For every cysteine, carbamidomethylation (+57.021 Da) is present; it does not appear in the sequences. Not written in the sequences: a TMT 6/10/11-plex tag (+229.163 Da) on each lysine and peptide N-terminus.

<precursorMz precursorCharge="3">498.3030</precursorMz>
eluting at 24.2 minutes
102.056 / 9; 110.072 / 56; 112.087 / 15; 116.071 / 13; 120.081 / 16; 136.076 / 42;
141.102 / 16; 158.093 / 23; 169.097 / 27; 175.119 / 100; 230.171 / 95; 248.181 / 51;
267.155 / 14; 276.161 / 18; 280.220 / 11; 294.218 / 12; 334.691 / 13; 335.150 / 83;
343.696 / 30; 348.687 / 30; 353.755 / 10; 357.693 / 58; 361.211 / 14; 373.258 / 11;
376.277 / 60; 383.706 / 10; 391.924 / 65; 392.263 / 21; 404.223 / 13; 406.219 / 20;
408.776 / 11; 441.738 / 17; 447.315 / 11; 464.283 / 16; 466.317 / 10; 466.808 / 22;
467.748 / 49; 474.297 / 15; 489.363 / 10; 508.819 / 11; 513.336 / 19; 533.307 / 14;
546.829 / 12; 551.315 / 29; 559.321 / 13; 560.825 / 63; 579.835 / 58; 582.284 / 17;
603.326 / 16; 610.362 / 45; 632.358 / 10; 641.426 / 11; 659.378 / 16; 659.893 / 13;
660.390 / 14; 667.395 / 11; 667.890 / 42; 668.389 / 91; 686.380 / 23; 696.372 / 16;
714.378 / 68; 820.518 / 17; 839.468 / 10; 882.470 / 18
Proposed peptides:
1. KFAEGEVVR (secure, 98%)
Elemental formula: C62[13C]8H115N15[15N]2O18; Error: +3.8 ppm; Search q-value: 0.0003
Interpreted peaks:
102.056 / 9 "imm. E"; 110.072 / 56 "?"; 112.087 / 15 "imm. R-NH3"; 116.071 / 13 "?"; 120.081 / 16 "imm. F"; 136.076 / 42 "?";
141.102 / 16 "?"; 158.093 / 23 "y1-NH3"; 169.097 / 27 "?"; 175.119 / 100 "y1"; 230.171 / 95 "cleaved tag"; 248.181 / 51 "?";
267.155 / 14 "?"; 276.161 / 18 "?"; 280.220 / 11 "?"; 294.218 / 12 "b1++"; 334.691 / 13 "?"; 335.150 / 83 "?";
343.696 / 30 "?"; 348.687 / 30 "?"; 353.755 / 10 "?"; 357.693 / 58 "?"; 361.211 / 14 "?"; 373.258 / 11 "y3";
376.277 / 60 "?"; 383.706 / 10 "?"; 391.924 / 65 "?"; 392.263 / 21 "?"; 404.223 / 13 "?"; 406.219 / 20 "?";
408.776 / 11 "?"; 441.738 / 17 "?"; 447.315 / 11 "?"; 464.283 / 16 "?"; 466.317 / 10 "?"; 466.808 / 22 "?";
467.748 / 49 "?"; 474.297 / 15 "?"; 489.363 / 10 "?"; 508.819 / 11 "?"; 513.336 / 19 "?"; 533.307 / 14 "?";
546.829 / 12 "?"; 551.315 / 29 "?"; 559.321 / 13 "y5"; 560.825 / 63 "b6++"; 579.835 / 58 "?"; 582.284 / 17 "?";
603.326 / 16 "?"; 610.362 / 45 "b7++"; 632.358 / 10 "?"; 641.426 / 11 "?"; 659.378 / 16 "?"; 659.893 / 13 "b8++";
660.390 / 14 "b8++ isotope"; 667.395 / 11 "?"; 667.890 / 42 "?"; 668.389 / 91 "?"; 686.380 / 23 "?"; 696.372 / 16 "?";
714.378 / 68 "?"; 820.518 / 17 "?"; 839.468 / 10 "?"; 882.470 / 18 "?"

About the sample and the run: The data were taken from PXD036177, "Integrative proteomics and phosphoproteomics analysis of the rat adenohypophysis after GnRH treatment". Organism of origin: Rattus norvegicus. Protein cleavage by trypsin. Note that the data were acquired on Q Exactive HF with HCD fragmentation.